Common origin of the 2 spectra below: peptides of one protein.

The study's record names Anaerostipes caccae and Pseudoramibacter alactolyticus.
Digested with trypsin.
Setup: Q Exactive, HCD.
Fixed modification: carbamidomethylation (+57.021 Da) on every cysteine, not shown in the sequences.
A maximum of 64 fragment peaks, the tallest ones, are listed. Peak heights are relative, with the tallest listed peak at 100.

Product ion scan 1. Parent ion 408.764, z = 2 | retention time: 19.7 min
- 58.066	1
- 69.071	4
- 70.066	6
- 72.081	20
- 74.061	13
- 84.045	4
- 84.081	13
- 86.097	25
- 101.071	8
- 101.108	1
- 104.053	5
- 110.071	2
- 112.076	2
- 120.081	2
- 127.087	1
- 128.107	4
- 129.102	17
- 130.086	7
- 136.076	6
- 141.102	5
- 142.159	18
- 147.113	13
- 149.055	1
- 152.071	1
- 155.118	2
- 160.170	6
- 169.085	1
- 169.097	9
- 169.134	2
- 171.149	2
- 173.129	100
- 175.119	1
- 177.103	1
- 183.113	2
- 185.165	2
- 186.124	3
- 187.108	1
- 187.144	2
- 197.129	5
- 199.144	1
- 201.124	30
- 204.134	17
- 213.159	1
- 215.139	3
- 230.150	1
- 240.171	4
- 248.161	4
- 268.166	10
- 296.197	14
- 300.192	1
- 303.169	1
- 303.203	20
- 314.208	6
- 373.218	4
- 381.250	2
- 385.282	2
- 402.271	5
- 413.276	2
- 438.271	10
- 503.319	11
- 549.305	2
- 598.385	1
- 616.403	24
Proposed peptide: TVITVVGK [confident]
Peak assignments: 173.13 is a2+ | 201.12 is b2+ | 86.10 is immonium L/I | 616.40 is y6+ | 72.08 is immonium V | 303.20 is y3+ | 129.10 is y1-H2O+ | 204.13 is y2+ | 296.20 is b3-H2O+ | 84.08 is immonium K-NH3 | 74.06 is a1+ | 147.11 is y1+ | 503.32 is y5+ | 130.09 is y1-NH3+ | 314.21 is b3+ | 402.27 is y4+ | 197.13 is IT-H2O internal | 215.14 is IT internal | 186.12 is y2-H2O+ | 171.15 is VV-CO internal | 185.17 is VI-CO internal | 413.28 is VITV internal | 183.11 is b2-H2O+ | 187.14 is IT-CO internal | 101.11 is immonium K | 187.11 is y2-NH3+ | 213.16 is VI internal | 300.19 is y6-NH3++ | 199.14 is VV internal

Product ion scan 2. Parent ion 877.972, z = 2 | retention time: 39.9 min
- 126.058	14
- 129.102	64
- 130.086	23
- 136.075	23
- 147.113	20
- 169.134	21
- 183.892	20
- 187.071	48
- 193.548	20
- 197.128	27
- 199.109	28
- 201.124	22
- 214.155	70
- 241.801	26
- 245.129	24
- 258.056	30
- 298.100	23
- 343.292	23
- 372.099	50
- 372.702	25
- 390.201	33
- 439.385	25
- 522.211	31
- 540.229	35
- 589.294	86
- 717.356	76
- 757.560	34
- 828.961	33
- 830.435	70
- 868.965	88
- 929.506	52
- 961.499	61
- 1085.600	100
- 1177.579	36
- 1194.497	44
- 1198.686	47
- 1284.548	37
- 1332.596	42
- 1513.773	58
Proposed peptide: QIGEELGVVIQAQNEK [confident]
Peak assignments: 1085.60 is y10+ | 868.97 is precursor-H2O++ | 589.29 is y5+ | 717.36 is y6+ | 214.16 is a2+ | 830.44 is y7+ | 129.10 is y1-H2O+ | 1513.77 is y14+ | 929.51 is y8+ | 187.07 is GE internal | 1198.69 is y11+ | 540.23 is b5-NH3+ | 390.20 is y3+ | 130.09 is y1-NH3+ | 147.11 is y1+

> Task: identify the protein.
UPF0237 protein ANACAC_01813 (ANACAC_01813, B0ME20, Anaerostipes caccae).

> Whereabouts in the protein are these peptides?
TVITVVGK (4-11), QIGEELGVVIQAQNEK (67-82).

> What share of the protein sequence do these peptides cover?
A total of 24 of 90 residues (27%).